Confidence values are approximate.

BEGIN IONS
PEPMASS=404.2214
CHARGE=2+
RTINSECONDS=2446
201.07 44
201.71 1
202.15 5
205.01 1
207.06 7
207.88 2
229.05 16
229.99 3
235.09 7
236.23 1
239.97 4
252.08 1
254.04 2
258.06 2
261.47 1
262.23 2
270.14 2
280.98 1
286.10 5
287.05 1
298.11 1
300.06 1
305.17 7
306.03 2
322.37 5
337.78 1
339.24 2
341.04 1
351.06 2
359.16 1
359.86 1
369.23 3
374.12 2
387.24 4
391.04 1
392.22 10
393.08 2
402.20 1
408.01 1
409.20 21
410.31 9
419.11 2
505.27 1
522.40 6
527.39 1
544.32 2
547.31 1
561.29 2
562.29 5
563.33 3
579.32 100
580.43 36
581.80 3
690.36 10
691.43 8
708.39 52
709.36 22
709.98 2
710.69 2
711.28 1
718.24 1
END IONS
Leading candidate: VEGISFR
Certainty: 0.99
Formula: C36H58N10O11 | Calculated monoisotopic mass: 806.4287 Da | Error: -0.5 ppm | Intensity explained: 76% | From protein: Protein TIC 22, chloroplastic (TIC22, Q9SZB2) | Location: 149-155 | Species: Arabidopsis thaliana | Observed mass: 806.428 Da | Residues whose order the peaks leave open: S5-R7
Explained peaks: 201.07 a2 | 229.05 b2 | 258.06 a3 | 286.10 b3 | 305.17 y2-NH3 | 392.22 y3-NH3 | 393.08 y3-NH3 13C | 409.20 y3 | 522.40 y4 | 561.29 y5-H2O | 562.29 y5-NH3 | 579.32 y5 | 580.43 y5 13C | 690.36 y6-H2O | 708.39 y6 | 709.36 y6 13C

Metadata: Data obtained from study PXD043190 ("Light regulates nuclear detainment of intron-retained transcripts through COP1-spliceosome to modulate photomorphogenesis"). The sample derives from Arabidopsis thaliana. Sample details: genotype: DCS5 overexpression (YFP tag); treatment: immunoprecipitation bait DCS5 (YFP tag). Proteins were proteolysed with trypsin. Which instrument and fragmentation? Orbitrap Fusion and HCD. Expect fragment mass errors of up to 0.5 m/z.